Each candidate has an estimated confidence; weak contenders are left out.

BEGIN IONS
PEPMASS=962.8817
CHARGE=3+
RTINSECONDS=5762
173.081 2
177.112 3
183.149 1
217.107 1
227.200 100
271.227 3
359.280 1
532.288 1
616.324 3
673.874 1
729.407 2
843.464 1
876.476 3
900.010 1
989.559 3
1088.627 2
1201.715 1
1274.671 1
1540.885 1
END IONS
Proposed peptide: [Carbamidomethyl]-KAQLVVIAHDVDPLELVLFLPALC[Carbamidomethyl]R (20%); else KAQLVVIAH[Carbamidomethyl]DVDPLELVLFLPALC[Carbamidomethyl]R (5%); else K[Carbamidomethyl]AQLVVIAHDVDPLELVLFLPALC[Carbamidomethyl]R (5%)
Measured neutral mass: 2885.623 Da
Marked peaks (top candidate):
y8: 989.559
y7: 876.476
y5: 616.324
y9: 1088.627
y6: 729.407
b12++: 673.874
y10: 1201.715
b15++: 843.464
b16++: 900.010
y13: 1540.885

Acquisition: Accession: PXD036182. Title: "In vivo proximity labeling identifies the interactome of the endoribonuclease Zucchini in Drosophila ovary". Origin (species): Drosophila melanogaster. Protease: trypsin. The instrument in this experiment was Orbitrap Eclipse; ions were fragmented by HCD.